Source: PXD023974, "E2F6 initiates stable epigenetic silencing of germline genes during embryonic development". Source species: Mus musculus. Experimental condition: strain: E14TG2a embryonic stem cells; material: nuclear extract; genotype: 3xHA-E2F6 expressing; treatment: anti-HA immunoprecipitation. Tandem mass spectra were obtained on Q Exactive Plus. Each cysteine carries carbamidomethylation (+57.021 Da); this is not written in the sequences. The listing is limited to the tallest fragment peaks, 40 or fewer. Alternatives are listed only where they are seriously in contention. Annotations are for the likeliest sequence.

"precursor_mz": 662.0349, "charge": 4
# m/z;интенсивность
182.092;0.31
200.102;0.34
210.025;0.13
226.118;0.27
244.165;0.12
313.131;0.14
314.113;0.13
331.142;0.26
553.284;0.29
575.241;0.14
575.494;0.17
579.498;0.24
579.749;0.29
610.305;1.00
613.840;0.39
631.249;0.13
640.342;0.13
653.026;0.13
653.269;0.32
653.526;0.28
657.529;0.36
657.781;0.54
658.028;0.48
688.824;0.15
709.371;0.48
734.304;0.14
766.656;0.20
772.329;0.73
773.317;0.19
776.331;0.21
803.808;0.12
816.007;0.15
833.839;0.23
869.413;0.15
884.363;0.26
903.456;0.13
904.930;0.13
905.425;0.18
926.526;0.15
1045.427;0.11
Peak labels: -
Plausible peptides: no confident match